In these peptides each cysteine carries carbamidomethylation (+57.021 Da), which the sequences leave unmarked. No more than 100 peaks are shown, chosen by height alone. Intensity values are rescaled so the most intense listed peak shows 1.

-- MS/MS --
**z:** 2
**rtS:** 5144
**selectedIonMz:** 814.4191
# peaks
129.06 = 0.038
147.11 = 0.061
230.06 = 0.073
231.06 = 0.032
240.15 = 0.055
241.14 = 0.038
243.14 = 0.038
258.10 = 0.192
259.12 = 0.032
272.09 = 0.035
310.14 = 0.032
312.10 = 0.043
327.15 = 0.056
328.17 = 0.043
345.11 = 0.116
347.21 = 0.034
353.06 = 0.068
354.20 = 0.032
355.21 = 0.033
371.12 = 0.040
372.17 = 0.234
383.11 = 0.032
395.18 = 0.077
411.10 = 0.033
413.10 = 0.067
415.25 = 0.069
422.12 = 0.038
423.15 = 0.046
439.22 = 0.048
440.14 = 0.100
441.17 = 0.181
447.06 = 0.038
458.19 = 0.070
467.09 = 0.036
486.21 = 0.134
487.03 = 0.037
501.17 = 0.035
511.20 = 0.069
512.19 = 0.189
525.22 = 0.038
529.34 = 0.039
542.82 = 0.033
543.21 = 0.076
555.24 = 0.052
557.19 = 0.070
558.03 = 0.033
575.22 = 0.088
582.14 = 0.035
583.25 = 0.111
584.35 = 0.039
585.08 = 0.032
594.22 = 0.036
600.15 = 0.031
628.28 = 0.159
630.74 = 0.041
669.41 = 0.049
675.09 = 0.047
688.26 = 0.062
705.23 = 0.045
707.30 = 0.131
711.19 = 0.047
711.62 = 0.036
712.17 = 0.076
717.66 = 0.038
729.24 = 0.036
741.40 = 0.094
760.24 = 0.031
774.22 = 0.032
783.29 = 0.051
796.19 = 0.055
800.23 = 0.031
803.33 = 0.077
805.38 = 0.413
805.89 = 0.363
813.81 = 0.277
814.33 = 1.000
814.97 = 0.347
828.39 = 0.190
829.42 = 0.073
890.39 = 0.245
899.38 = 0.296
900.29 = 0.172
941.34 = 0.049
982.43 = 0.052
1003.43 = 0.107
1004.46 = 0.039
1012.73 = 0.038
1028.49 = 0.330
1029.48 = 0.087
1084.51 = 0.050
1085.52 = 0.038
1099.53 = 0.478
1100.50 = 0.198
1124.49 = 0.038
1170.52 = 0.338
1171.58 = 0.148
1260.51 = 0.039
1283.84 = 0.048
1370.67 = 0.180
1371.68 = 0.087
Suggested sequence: QESLAAEASIAANPQK - firm, 99%
PTMs: none
Formula: C68H114N20O26
Monoisotopic mass: 1626.8213 Da
Bonds covered: 13 of 15
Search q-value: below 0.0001
Observed mass: 1626.824 Da
Labelled peaks: y11 at 1099.53; precursor-H2O++ at 805.38; y12 at 1170.52; y10 at 1028.49; y9 at 899.38; y3 at 372.17; y11 M+1 at 1100.50; b2 at 258.10; y8 at 828.39; b5-NH3 at 512.19; b4-NH3 at 441.17; y14 at 1370.67; y9 M+1 at 900.29; y6 at 628.28; y12 M+1 at 1171.58; y4 at 486.21; b3 at 345.11; b6-NH3 at 583.25; b4-H2O at 440.14; y7 at 741.40; y10 M+1 at 1029.48; y14 M+1 at 1371.68; b7-NH3 at 712.17; a2 at 230.06; y8 M+1 at 829.42; y5 at 557.19; b4 at 458.19; b5-H2O at 511.20; y1 at 147.11; b3-H2O at 327.15; b10-H2O at 982.43; b8-NH3 at 783.29; b7-H2O at 711.19; b6-NH3 M+1 at 584.35; b5 at 529.34; b12-H2O at 1124.49; y1-H2O at 129.06; y4 M+1 at 487.03; b7 at 729.24; a5 at 501.17; b6-H2O at 582.14; y5 M+1 at 558.03; y3-NH3 at 355.21; b6 at 600.15; b8 at 800.23

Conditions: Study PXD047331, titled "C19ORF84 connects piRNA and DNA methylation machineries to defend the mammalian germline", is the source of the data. Sample from Mus musculus. Digestion was done with trypsin. Recorded with HCD fragmentation (instrument: Orbitrap Fusion Lumos). Fragment masses are of low resolution, good to about 0.5 m/z.